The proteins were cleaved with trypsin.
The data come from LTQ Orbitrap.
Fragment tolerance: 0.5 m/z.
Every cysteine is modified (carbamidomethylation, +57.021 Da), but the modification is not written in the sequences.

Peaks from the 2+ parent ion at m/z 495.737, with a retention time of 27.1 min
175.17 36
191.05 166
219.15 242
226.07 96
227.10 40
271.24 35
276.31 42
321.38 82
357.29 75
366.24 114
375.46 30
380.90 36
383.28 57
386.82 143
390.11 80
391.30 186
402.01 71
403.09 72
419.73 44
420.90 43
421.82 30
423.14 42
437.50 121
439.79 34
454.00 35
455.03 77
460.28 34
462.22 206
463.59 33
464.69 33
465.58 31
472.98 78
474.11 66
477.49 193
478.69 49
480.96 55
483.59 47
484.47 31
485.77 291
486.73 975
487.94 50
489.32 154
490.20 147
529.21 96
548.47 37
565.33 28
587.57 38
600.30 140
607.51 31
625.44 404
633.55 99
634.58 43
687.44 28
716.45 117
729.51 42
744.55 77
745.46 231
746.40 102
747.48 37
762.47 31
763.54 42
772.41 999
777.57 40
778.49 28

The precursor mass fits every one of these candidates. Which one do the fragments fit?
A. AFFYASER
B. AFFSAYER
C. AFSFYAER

Choice A (AFFYASER). Matches (b and y ions) = 12 for A, 8 for B and 7 for C.

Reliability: 0.99
Labelled peaks: 175.17: y1; 191.05: a2; 219.15: b2; 366.24: b3; 386.82: y6^2+; 391.30: y3; 462.22: y4; 486.73: precursor-18^2+; 529.21: b4; 600.30: b5; 625.44: y5; 687.44: b6; 772.41: y6